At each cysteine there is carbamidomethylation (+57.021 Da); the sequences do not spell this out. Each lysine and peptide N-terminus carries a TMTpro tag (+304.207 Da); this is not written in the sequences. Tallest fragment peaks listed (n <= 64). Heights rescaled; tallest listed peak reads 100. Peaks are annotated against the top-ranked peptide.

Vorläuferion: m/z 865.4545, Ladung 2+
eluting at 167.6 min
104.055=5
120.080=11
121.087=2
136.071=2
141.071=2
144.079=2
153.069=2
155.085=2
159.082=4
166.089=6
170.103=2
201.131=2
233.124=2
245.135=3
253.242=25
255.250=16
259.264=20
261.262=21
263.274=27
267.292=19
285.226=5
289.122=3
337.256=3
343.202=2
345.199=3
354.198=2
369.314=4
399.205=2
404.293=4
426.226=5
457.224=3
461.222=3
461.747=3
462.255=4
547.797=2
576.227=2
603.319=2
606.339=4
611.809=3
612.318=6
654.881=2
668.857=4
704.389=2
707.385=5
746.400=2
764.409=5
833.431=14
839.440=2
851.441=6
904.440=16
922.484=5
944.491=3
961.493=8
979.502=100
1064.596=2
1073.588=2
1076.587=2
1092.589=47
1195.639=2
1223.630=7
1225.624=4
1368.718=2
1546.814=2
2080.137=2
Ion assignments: y(1) at 166.089, b(3) at 606.339, b(4) at 707.385, b(5) at 764.409, b(6) at 851.441, b(7) at 922.484, b(8) at 979.502, b(9) at 1092.589, b(10) at 1223.630, b(5)-H2O at 746.400, b(6)-H2O at 833.431, b(8)-H2O at 961.493, b(13)-H2O at 1546.814, a(9) at 1064.596, a(10) at 1195.639, immonium M at 104.055, immonium F at 120.080
Matches:
1. VSDTGSAGLMLVEF (confidence 99%)
PTMs: only the fixed ones | Formula: C70[13C]7H125N15[15N]2O25S | Precursor mass error: +0.9 ppm | Share of listed intensity explained: 48% | Cleavages seen: 9 of 13 | Cleavage: one end was not made by the enzyme

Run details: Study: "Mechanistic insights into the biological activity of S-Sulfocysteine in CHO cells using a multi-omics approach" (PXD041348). Organism of origin: Cricetulus griseus. Recorded for this sample: run type: fraction series; strain: CHO-K1 GS; material: cells; extract: tryptic peptides, high pH reversed-phase fraction; fraction: fraction 2. Protein cleavage by trypsin. Spectrometer: timsTOF Pro.